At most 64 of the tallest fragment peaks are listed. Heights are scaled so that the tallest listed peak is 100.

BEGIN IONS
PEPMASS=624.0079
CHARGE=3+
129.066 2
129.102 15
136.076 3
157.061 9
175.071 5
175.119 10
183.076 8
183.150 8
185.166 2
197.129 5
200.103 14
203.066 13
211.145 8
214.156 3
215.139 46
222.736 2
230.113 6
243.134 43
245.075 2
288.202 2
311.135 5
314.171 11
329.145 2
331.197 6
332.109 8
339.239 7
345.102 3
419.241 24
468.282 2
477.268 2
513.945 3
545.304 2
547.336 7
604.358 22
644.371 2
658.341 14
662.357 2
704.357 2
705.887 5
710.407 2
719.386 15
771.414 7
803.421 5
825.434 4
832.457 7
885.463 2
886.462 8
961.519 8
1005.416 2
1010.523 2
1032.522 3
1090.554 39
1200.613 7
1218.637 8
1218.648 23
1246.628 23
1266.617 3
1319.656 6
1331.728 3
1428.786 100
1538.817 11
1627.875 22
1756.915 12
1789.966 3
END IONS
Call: LEAQPLKEELDK[+57.0215]PFR
Estimated probability: 60%
Other contenders: LEAQPLKEELD[+57.0215]KPFR 15%; none of these 25%
Measured neutral mass: 1869.002 Da
Annotated peaks, taking the likeliest candidate: 1428.786 [y11], 215.139 [a2], 243.134 [b2], 1090.554 [y8], 419.241 [y3], 1218.648 [y9], 1627.875 [y13], 604.358 [y4], 719.386 [y5], 200.103 [internal-AQ], 1756.915 [y14], 314.171 [b3], 1538.817 [y12-H2O], 175.119 [y1], 183.150 [internal-PL-CO], 961.519 [y7], 211.145 [internal-PL], 339.239 [internal-PLK], 311.135 [internal-EAQ-H2O], 705.887 [y11-H2O++], 1331.728 [y10], 710.407 [internal-PLKEEL], 468.282 [internal-PLKE], 329.145 [internal-EAQ]

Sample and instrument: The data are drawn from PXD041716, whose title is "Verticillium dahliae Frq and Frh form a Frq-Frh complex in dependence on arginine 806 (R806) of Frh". Organism(s): Verticillium dahliae JR2. Sample details: strain: JR2; material: mycelium; medium: simulated xylem medium; time: 2 days; extract: GFP pull-down eluate. Digested with trypsin. Acquisition instrument: Q Exactive HF. Charge deconvolution was applied to those fragments whose charge was readable.